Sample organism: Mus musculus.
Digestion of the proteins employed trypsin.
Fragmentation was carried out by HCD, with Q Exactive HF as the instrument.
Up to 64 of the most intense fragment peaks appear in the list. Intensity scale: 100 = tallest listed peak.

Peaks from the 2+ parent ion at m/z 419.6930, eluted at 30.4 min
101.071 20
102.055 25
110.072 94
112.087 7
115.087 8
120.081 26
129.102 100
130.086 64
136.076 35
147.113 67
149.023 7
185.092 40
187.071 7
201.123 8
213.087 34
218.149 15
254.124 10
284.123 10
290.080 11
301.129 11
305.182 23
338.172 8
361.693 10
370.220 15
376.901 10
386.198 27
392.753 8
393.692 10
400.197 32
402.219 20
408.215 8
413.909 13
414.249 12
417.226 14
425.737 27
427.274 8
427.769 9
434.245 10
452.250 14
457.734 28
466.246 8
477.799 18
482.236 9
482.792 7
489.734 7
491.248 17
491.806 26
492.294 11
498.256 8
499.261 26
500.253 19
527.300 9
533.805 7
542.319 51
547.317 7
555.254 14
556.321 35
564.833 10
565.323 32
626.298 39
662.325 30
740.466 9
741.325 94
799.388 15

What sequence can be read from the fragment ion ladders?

Precursor neutral mass is 837.371 Da (m/z 419.6930, charge state 2+).

y-ion series, C-terminus onward, starting at 19.018 (water plus a proton):
y1 147.113: +128.095 = K
y2 218.149: +71.036 = A
y3 305.182: +87.033 = S
y4 452.250: +147.068 = F
y5 555.254: +103.004 = C
y6 626.298: +71.044 = A
y7 741.325: +115.027 = D
Remainder from the last y ion to MH+: 97.05 = P

Beginning at a proton (1.007), read the b ions from the N-terminus:
b2 213.087: +212.080 = a gap that fits D + P (order open)
b3 284.123: +71.036 = A

The peptide PDACFSAK is the match, with a theoretical mass of 837.369 Da.

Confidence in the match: 99%
Fragment assignments: 120.081 is F immonium | 129.102 is y1-H2O+ | 130.086 is y1-NH3+ | 147.113 is y1+ | 185.092 is a2+ | 201.123 is y2-NH3+ | 213.087 is b2+ | 218.149 is y2+ | 284.123 is b3+ | 290.080 is DAC internal | 305.182 is y3+ | 434.245 is y4-H2O+ | 452.250 is y4+ | 555.254 is y5+ | 626.298 is y6+ | 741.325 is y7+